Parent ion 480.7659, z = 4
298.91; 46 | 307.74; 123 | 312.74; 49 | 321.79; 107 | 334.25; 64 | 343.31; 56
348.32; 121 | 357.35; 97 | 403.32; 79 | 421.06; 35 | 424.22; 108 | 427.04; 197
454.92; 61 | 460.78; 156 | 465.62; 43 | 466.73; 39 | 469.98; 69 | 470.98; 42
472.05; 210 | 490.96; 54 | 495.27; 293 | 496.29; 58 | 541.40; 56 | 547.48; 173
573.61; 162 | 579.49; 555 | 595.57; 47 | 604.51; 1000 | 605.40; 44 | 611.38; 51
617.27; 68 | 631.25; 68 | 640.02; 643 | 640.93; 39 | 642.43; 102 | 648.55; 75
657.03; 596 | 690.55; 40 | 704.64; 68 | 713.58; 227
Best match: ALKDLTANLKDELANYK
Confidence in the match: 0.99
Close rivals: none found
PTMs: none
Elemental formula: C85H142N22O28
Precursor error: -1.0 ppm
Observed mass: 1919.034 Da
Order not fixed by the main ion series: A1-L2, K3-L5, K10-E12, N15-K17
Interpreted peaks:
604.51  y10(2+)
640.02  y11(2+)
657.03  b12(2+)
579.49  y15(3+)
495.27  y4
713.58  b13(2+) or b7
427.04  y11(3+) or y7(2+)
547.48  y9(2+)
460.78  y12(3+)
424.22  y3
321.79  b6(2+) or y8-18(3+)
642.43  b6
357.35  b7(2+) or b10(3+)
496.29  y4 13C
541.40  b5
490.96  y8(2+)
690.55  y12(2+)

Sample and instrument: Sample conditions: run type: fraction series; organism: Methanosaeta and Candidatus Velamenicoccus archaeovorus (enrichment culture); material: cells; medium: methanogenic medium with limonene as carbon source; fraction: gel slice 10. The protein sample was treated with trypsin for digestion. The spectra come from LTQ Orbitrap Velos, and fragmentation was by CID. MS2 resolution: low (0.5 m/z tolerance).